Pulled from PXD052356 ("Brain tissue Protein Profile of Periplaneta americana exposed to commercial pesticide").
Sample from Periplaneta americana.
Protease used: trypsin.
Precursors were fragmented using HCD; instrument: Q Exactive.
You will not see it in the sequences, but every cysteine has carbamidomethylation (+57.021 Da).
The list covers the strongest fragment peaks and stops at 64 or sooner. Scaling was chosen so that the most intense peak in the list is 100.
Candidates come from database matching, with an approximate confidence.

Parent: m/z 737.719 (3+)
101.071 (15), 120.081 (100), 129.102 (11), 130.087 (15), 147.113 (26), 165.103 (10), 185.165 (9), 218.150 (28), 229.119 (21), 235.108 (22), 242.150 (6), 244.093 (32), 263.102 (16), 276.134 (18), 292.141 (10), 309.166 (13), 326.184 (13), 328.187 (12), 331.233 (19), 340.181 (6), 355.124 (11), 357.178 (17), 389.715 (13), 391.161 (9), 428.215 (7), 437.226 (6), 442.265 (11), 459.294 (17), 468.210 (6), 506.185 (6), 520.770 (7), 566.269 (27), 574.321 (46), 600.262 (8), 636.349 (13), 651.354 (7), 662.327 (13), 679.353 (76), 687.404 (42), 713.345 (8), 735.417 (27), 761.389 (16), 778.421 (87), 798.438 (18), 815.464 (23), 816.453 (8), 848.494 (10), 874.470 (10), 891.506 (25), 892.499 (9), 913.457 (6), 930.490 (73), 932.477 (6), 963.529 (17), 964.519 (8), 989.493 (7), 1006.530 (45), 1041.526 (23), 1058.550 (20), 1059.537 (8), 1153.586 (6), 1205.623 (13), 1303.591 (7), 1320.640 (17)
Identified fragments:
147.113 → y1
218.150 → y2
331.233 → y3
459.294 → y4
574.321 → y5
687.404 → y6
815.464 → y7
930.490 → y8
1058.550 → y9
1205.623 → y10
1320.640 → y11
309.166 → b2
437.226 → b3
566.269 → b4
679.353 → b5
340.181 → b5++
778.421 → b6
389.715 → b6++
891.506 → b7
1006.530 → b8
129.102 → y1-H2O
130.087 → y1-NH3
442.265 → y4-NH3
798.438 → y7-NH3
913.457 → y8-NH3
1041.526 → y9-NH3
520.770 → y9-H2O++
292.141 → b2-NH3
662.327 → b5-NH3
761.389 → b6-NH3
651.354 → a5
229.119 → ID internal
235.108 → DF-CO internal
242.150 → QI internal
244.093 → QD internal
263.102 → DF internal
276.134 → FQ internal
328.187 → VID internal
357.178 → DQI internal
391.161 → DFQ internal
428.215 → DQLA internal
506.185 → DFQD internal
101.071 → imm Q
120.081 → imm F
Best match: K(carb)HQEIVIDFQDQIDQLAK - 85%; (carb)-KHQEIVIDFQDQIDQLAK - 5%
Localization is not certain.
Backbone bonds with an ion: 16 of 17
Protein: Paramyosin (A0A2P0XJ16)
Precursor neutral mass: 2210.135 Da